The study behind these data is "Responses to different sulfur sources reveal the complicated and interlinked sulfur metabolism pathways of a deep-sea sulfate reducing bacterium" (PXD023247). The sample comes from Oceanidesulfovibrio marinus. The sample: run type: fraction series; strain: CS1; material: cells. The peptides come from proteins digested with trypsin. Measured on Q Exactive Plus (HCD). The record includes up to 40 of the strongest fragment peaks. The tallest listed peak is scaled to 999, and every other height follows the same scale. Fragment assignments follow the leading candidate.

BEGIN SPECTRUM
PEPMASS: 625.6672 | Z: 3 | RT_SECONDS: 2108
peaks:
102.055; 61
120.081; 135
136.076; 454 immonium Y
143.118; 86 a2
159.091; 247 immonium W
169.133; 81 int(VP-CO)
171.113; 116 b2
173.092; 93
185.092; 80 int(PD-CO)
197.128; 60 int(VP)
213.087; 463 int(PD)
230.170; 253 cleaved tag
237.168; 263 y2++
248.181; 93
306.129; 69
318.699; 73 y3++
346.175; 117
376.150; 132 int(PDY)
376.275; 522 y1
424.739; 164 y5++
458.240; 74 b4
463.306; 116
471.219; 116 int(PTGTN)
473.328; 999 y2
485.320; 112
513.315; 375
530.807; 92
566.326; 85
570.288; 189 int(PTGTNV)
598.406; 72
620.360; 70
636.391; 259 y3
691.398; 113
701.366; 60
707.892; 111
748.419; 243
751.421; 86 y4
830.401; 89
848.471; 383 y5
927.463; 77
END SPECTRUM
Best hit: VAWTPTGTNVPDYPK[TMT6plex] (0.99)
Calculated mass: 1873.9777 Da; Precursor neutral mass: 1873.980 Da